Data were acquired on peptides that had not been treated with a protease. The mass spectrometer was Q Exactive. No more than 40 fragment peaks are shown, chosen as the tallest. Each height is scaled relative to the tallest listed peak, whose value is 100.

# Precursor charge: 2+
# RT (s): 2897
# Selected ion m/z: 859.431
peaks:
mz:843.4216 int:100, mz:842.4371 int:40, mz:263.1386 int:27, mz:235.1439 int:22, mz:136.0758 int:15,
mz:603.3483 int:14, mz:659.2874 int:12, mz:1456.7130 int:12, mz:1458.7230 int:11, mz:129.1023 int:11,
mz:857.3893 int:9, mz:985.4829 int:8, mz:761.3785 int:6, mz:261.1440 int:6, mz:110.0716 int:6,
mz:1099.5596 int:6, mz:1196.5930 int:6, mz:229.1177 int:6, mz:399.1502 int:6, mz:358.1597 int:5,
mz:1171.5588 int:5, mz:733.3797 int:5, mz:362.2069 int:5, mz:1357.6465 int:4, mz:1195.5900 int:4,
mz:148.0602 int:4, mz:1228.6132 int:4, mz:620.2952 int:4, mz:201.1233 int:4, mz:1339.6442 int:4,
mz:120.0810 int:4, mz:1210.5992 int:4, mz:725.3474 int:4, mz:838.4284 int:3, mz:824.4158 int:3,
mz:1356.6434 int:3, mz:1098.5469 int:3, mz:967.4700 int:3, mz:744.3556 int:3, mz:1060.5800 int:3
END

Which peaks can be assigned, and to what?
* 148.06 = y1 +E
* 261.14 = y2 +L
* 659.29 = y6
* 857.39 = y8 +PT
* 985.48 = y9 +K
* 1356.64 = y12 +EEL
* 263.14 = b2 +VY
* 362.21 = b3 +V
* 620.30 = b5 +EE
* 733.38 = b6 +L
* 358.16 = y3-H2O
* 967.47 = y9-H2O
* 235.14 = a2
* 399.15 = internal PEGD
* 136.08 = imm(Y)
* 1357.65 = y12 13C

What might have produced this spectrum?
1. VYVEELKPTPEGDLE (0.99)

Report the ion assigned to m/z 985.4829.
It is y9 at m/z 985.4829: the last 9 residues (KPTPEGDLE), charge 1+.

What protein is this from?
Beta-lactoglobulin (LGB, P02754, Bos taurus), residues 57 to 71.